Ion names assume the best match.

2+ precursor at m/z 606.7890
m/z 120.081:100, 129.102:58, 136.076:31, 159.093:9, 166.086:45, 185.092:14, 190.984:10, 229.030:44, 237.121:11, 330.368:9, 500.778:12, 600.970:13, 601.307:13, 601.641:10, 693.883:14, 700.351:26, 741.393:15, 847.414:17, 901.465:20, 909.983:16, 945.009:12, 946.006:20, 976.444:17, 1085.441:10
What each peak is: 166.086: y1 +F, 237.121: y2 +A, 700.351: b6, 847.414: b7 +F, 976.444: b8 +E, 120.081: imm. F
Peptide: KAHTDFFEAF
Match probability: 90%
Mods: none
Theoretical neutral mass: 1211.5611 Da
Error: +1.9 ppm
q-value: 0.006
Measured neutral mass: 1211.563 Da
Order not fixed by the main ion series: K1-F6

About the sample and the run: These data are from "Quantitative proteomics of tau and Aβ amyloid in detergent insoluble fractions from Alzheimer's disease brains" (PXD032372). The sample was obtained from Homo sapiens. Recorded for this sample: material: frontal cortex; clinical group: Alzheimer's disease. Proteolytic enzyme: Lys-N. These are HCD spectra acquired on Orbitrap Eclipse.